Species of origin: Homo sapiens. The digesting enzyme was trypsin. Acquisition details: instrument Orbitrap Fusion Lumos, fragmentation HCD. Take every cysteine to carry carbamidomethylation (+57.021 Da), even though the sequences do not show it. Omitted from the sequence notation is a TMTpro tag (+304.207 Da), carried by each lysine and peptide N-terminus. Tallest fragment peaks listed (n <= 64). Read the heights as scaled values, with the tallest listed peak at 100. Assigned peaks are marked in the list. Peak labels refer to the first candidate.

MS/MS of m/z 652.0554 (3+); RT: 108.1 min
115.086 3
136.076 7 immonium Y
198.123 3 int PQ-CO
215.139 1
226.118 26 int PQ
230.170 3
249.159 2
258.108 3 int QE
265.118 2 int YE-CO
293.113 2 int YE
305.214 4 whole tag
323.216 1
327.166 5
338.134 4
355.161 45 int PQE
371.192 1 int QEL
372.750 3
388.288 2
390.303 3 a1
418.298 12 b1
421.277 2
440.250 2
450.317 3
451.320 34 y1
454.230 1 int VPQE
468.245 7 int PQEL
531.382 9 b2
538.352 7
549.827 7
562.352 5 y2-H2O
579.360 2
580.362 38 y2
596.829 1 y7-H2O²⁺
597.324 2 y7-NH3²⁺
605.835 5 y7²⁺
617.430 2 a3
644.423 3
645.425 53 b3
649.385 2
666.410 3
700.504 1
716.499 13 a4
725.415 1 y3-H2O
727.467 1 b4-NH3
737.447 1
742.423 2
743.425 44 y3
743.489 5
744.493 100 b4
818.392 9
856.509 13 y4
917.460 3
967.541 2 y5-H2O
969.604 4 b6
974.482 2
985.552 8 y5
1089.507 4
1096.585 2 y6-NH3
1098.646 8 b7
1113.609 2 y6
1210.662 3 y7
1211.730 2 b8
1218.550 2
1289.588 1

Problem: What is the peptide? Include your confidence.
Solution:
1. ILNVPQELYEK [99%]

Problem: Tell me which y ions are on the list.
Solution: y1, y2, y3, y4, y5, y6 and y7.

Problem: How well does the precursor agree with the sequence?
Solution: Using the theoretical m/z of 652.0550, one obtains an error of +0.6 ppm.

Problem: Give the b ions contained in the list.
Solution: b1, b2, b3, b4, b6, b7 and b8.